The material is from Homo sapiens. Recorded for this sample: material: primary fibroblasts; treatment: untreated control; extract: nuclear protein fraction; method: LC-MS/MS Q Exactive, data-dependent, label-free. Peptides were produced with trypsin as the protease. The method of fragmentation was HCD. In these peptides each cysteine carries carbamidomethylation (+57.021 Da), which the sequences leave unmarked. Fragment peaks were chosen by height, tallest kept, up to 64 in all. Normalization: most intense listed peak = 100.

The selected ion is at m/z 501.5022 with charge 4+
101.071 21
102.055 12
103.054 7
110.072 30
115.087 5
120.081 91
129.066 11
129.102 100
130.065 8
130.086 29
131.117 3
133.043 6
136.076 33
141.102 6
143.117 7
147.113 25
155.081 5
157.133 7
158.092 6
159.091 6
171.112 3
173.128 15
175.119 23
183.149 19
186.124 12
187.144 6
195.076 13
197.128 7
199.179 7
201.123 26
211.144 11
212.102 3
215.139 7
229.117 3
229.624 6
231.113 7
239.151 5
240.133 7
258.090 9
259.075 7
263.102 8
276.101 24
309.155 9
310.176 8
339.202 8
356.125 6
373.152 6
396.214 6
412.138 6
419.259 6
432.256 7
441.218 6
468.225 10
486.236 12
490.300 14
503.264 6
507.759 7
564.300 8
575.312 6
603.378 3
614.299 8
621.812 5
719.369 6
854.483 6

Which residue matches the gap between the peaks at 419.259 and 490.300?
Gap of 71.041 observed, consistent with residue mass 71.037 for alanine (A).

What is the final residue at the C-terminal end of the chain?
The residue is lysine (K).

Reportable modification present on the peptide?
Yes. To be listed: oxidation on M2.

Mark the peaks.
147.113 y1, 419.259 y4, 490.300 y5, 603.378 y6, 854.483 y8, 507.759 y9++, 564.300 y10++, 621.812 y11++, 276.101 b2, 373.152 b3, 486.236 b4, 614.299 b5, 129.102 y1-H2O, 130.086 y1-NH3, 212.102 b2-CH4SO, 258.090 b2-H2O, 259.075 b2-NH3, 309.155 b3-CH4SO, 356.125 b3-NH3, 468.225 b4-H2O, 101.071 a1, 183.149 int(PL-CO), 186.124 int(GK), 201.123 int(DL-CO), 211.144 int(PL), 229.117 int(DL), 263.102 int(FD), 339.202 int(PLQ), 412.138 int(CNH), 110.072 imm(H), 120.081 imm(F), 133.043 imm(C(cam))

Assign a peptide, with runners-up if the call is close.
QM(ox)PLQFDLCNHIASGKK
P(correct): 99%

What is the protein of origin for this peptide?
Zinc finger CCCH domain-containing protein 7A (ZC3H7A, Q8IWR0), residues 767 to 783.

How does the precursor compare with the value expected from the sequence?
m/z calculated: 501.5014. Resulting error: +1.6 ppm.